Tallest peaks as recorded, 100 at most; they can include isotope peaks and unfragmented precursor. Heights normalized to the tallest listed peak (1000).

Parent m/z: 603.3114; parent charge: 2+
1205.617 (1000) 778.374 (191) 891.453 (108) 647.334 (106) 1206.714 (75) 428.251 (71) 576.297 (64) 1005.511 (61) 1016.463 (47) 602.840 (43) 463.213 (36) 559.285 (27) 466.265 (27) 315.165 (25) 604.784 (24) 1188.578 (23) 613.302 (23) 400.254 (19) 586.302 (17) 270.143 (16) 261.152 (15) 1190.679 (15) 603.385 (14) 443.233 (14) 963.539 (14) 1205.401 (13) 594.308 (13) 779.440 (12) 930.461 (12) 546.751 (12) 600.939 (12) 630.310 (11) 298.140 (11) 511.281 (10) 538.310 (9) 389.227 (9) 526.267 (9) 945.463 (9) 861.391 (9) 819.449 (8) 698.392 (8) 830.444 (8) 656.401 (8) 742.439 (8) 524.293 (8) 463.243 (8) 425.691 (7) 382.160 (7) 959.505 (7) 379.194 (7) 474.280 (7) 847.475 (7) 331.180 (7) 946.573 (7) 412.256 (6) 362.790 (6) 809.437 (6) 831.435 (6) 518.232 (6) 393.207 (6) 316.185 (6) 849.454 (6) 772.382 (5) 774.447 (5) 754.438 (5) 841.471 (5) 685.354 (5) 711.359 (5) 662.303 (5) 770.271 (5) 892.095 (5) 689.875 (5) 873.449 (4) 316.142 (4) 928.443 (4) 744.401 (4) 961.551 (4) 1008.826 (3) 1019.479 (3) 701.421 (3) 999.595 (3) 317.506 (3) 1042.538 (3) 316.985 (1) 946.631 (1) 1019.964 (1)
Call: K(lac)NIMALSDGGK
Posterior probability: 0.90
Alternatives: n/a
Modified residues: lactylation on K1 | Calculated mass: 1204.6122 Da | Backbone bonds with an ion: 8 of 10 | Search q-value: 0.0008 | Taxon: Mus musculus | Observed mass: 1204.608 Da | Order not shown by the fragments: G9-K11
Identified fragments:
261.152 y3
298.140 b2-17
315.165 b2
400.254 a3
428.251 b3
463.213 y5
559.285 b4
576.297 y6
594.308 p-18^2
613.302 b5-17
630.310 y7-17
647.334 y7
778.374 y8
830.444 b7
873.449 y9-18
891.453 y9
928.443 b8-17
945.463 b8
1005.511 y10
1205.617 p

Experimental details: organism=Mus musculus. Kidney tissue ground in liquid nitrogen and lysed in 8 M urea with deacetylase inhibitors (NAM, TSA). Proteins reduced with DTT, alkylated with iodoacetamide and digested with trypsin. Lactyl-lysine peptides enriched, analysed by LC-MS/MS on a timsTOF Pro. Sample details: material: kidney. Enzyme used for proteolysis: trypsin. Acquisition was done on timsTOF Pro. Fragment m/z values are singly charged equivalents where a charge could be assigned, and as recorded otherwise.